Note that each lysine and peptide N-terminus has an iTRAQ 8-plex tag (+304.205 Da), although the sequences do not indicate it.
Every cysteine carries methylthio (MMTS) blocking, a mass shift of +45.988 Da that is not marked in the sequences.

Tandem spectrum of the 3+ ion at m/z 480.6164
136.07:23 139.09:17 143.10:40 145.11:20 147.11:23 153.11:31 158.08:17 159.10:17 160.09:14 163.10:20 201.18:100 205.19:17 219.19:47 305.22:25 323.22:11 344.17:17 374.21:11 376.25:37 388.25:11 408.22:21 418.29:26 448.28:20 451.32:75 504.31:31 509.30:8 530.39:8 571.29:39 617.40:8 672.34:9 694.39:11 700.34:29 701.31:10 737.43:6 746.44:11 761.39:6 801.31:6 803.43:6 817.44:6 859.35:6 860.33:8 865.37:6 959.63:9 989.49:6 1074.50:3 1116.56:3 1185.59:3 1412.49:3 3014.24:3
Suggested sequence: AQLENEK
ID confidence: high
Mods: only the fixed ones
Chemical formula: C48[13C]14H106N16[15N]2O20
Mass error: +2.3 ppm
Share of listed intensity explained: 20%
Cleavages seen: 5 of 6
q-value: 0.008
Peak labels:
ion	m/z
y1+	451.32
b1+	376.25
b2+	504.31
y3+	694.39
b4+	746.44
b3+	617.40

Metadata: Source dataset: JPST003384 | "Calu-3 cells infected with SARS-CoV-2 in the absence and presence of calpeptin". Taxonomy: Homo sapiens. Conditions of this sample: strain: Calu-3; material: cells. Protein cleavage by trypsin. The mass spectrometer used for acquisition was TripleTOF 5600.